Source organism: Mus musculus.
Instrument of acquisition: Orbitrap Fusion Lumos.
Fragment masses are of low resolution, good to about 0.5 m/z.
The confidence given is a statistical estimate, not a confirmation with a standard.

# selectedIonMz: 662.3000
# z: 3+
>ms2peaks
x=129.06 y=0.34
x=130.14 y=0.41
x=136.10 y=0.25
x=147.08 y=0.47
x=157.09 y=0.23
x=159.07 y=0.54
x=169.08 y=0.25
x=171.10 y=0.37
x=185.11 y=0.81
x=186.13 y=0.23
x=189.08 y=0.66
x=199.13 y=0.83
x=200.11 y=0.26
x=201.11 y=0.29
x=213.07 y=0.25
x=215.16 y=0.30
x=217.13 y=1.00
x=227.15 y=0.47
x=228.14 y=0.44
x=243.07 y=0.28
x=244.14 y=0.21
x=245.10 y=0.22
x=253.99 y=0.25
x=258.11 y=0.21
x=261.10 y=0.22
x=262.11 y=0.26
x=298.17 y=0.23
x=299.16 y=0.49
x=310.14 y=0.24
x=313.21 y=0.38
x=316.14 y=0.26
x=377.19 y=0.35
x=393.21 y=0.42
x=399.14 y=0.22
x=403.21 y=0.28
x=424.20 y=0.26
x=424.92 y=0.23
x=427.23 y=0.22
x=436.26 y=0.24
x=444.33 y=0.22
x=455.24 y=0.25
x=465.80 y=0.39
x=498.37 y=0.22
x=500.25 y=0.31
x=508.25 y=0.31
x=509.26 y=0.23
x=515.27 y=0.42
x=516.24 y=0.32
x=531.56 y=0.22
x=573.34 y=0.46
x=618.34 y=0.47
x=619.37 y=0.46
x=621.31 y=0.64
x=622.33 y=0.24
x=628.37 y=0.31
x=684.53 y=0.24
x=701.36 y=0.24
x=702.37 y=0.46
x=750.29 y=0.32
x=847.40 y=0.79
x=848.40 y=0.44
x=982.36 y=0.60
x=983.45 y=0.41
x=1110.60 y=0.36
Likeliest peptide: SEVQAIIEST[Phospho]PELDMDK (leaning, 80%); else SEVQAIIES[Phospho]TPELDMDK (doubtful, 20%)
These differ only in where the modification sits.
Organism: Mus musculus | Observed mass: 1983.878 Da
Assignments, assuming the first: 217.13 [b2], 199.13 [b2-H2O], 847.40 [y7], 189.08 [a2], 621.31 [y5], 618.34 [b11++], 147.08 [y1], 848.40 [y7 isotope], 515.27 [b5], 393.21 [y3], 750.29 [y6], 508.25 [y4], 628.37 [b6], 262.11 [y2], 424.20 [y7++], 316.14 [b3], 622.33 [y5 isotope], 298.17 [b3-H2O], 444.33 [b4], 245.10 [y2-NH3], 258.11 [b5++]